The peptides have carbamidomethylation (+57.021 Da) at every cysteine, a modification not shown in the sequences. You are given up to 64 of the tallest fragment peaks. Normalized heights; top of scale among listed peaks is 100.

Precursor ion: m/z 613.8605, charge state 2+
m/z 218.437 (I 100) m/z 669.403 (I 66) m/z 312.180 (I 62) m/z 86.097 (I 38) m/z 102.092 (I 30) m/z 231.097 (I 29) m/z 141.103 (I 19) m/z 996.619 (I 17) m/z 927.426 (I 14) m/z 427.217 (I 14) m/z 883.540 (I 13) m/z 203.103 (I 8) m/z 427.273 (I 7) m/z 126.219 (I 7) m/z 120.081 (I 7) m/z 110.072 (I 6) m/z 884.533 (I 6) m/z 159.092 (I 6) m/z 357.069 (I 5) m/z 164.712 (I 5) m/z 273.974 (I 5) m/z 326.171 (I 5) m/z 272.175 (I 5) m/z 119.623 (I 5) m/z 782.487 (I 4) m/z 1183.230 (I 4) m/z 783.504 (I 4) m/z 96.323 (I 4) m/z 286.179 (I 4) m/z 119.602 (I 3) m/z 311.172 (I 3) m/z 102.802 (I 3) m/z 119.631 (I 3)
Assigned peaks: 669.403 y6, 782.487 y7, 883.540 y8, 996.619 y9, 231.097 b2, 326.171 b3-H2O, 427.217 b4-H2O, 203.103 a2, 86.097 imm L/I
What it could be:
* TELTIPNILGR (90%)
Elemental formula: C54H95N15O17
Explained intensity: 38%
Backbone bonds with an ion: 4 of 10
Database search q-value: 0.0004
Taxon: Drosophila melanogaster
Observed mass: 1225.706 Da
Order taken from the database: T1-E2, P6-R11

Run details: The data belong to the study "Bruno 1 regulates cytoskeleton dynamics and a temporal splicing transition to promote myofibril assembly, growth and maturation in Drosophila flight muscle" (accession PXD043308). This sample is of Drosophila melanogaster origin. Sample details: material: flight muscle. The protease here was trypsin. The mass spectrometer used was Q Exactive HF, with HCD as the fragmentation method.